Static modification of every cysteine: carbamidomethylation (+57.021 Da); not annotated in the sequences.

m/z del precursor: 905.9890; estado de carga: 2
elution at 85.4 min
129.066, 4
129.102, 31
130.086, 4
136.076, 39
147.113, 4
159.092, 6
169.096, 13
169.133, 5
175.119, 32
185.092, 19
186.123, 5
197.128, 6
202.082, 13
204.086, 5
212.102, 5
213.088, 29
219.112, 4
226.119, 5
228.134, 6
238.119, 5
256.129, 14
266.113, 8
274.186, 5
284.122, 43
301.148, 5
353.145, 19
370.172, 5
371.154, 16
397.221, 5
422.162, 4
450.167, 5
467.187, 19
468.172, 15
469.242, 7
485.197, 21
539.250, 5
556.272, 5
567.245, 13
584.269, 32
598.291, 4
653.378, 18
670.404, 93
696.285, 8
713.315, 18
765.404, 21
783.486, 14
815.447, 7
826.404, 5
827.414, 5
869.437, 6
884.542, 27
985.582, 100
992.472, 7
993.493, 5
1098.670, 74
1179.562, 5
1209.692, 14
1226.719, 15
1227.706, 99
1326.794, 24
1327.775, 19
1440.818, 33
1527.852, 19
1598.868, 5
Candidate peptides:
1. DPASNVQ(deam)ITTIPWIVR (99%)
Modifications: deamidation on Q7 | Formula: C82H131N21O25 | Monoisotopic mass: 1809.9625 Da | Precursor error: +0.5 ppm | Backbone bonds with an ion: 12 of 15 | Neutral mass: 1809.963 Da
Fragment matches: 159.092 Imm-W | 169.096 int. PA | 175.119 y1 | 185.092 a2 | 202.082 int. SN | 213.088 b2 | 256.129 a3 | 266.113 b3-H2O | 274.186 y2 | 284.122 b3 | 301.148 int. SNV | 353.145 b4-H2O | 370.172 int. PASN | 371.154 b4 | 397.221 int. IPW | 467.187 b5-H2O | 468.172 b5-NH3 | 469.242 int. PASNV | 485.197 b5 | 556.272 a6 | 567.245 b6-NH3 | 584.269 b6 | 653.378 y5-NH3 | 670.404 y5 | 696.285 b7-NH3 | 713.315 b7 | 783.486 y6 | 826.404 b8 | 827.414 b8 13C | 884.542 y7 | 985.582 y8 | 1098.670 y9 | 1209.692 y10-H2O | 1227.706 y10 | 1326.794 y11 | 1440.818 y12 | 1527.852 y13 | 1598.868 y14

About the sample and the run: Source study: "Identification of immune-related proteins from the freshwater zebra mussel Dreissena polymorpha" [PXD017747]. Organism of origin: Dreissena polymorpha. Digest: trypsin. Spectra from Q Exactive HF.